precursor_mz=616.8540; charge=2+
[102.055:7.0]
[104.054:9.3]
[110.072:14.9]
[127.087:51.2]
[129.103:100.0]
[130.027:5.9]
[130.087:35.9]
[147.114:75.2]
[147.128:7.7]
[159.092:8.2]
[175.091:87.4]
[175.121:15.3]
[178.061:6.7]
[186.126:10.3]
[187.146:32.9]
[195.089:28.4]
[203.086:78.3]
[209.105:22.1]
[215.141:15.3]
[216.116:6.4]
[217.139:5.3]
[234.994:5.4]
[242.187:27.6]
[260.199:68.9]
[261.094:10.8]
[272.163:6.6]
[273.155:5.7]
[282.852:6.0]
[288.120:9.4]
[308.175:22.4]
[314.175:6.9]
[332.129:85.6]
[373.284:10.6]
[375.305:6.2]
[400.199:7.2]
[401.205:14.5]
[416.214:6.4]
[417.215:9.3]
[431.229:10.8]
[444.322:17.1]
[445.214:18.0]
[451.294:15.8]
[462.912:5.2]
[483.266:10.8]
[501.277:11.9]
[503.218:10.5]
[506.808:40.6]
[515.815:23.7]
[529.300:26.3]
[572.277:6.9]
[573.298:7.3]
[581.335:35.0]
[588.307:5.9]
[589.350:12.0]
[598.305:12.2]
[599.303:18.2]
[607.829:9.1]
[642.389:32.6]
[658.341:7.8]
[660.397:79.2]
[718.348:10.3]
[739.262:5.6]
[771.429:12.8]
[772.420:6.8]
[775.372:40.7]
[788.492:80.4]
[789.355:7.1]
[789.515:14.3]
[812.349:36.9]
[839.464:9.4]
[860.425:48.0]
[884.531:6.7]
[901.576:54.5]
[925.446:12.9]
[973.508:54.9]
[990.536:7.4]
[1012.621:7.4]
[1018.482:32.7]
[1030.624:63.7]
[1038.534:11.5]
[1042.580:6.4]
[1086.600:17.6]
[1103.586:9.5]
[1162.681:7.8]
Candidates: {"AMELKSEAILK": "99%"}
Explained intensity: 63%
Bond coverage: 9 of 10
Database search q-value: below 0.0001
Protein: Uridylate kinase (pyrH, A0A4P6HH07)
Protein positions: 150-160
Assignments: 129.103 (y1-H2O); 175.091 (a2); 332.129 (b3); 788.492 (y7); 660.397 (y6); 203.086 (b2); 147.114 (y1); 260.199 (y2); 1030.624 (y9); 973.508 (b9); 901.576 (y8); 860.425 (b8); 506.808 (y9-H2O 2+); 130.087 (y1-NH3); 581.335 (y10 2+); 642.389 (y6-H2O); 242.187 (y2-H2O); 515.815 (y9 2+); 445.214 (b4); 1086.600 (b10); 444.322 (y4); 451.294 (y8 2+); 401.205 (internal SEAI); 261.094 (internal ME); 373.284 (y3); 288.120 (internal SEA); 104.054 (imm M); 1012.621 (y9-H2O); 102.055 (imm E); 314.175 (internal EAI)

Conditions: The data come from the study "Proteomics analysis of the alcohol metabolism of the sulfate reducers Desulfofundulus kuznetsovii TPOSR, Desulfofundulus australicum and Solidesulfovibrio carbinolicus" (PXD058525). The sample: material: cells; genotype: wild type; treatment: electron donor: ethanol; dose: 20 mM; medium: sulfate basal medium with cobalt and vitamin B12; time: mid-exponential phase. The digesting enzyme was trypsin. Which instrument and fragmentation? Orbitrap Exploris 480 and HCD.